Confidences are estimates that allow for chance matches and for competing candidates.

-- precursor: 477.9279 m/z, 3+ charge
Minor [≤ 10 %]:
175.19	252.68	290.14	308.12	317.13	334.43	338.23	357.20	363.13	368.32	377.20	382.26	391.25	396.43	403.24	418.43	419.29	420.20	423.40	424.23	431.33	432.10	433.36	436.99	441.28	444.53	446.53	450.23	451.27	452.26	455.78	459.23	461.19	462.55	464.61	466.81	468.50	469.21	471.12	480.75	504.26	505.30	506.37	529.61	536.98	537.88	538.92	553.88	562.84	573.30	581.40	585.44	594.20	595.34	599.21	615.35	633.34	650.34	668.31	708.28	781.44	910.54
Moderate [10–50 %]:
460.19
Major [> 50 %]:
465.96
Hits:
#1 EIIKDSIETIDR (confidence 99%)
Chemical formula: C61H106N16O23; Precursor mass error: +0.1 ppm; Matched intensity: 60%; Bonds covered: 6 of 11; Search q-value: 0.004; Precursor neutral mass: 1430.762 Da; Stretches of unproven order: E1-I2, K4-I7, D11-R12
Interpreted peaks: 465.96 y8-H2O 2+ | 504.26 y4 | 455.78 b8-H2O 2+ | 633.34 y5 | 595.34 y10 2+ | 781.44 b7-H2O | 403.24 y3 | 290.14 y2 | 615.35 y5-H2O | 317.13 y5 2+ | 562.84 b10-H2O 2+ | 538.92 y9 2+ | 910.54 b8-H2O | 252.68 y4 2+ | 505.30 y4 isotope

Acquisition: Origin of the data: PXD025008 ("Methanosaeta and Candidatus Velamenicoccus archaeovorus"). The sample: run type: fraction series; organism: Methanosaeta and Candidatus Velamenicoccus archaeovorus (enrichment culture); material: cells; medium: methanogenic medium with limonene as carbon source; extract: 10 000 S pellet (10kS cells); fraction: gel slice 01. The proteins had been digested by trypsin. Measured on LTQ Orbitrap Velos (CID). Fragment tolerance: 0.5 m/z.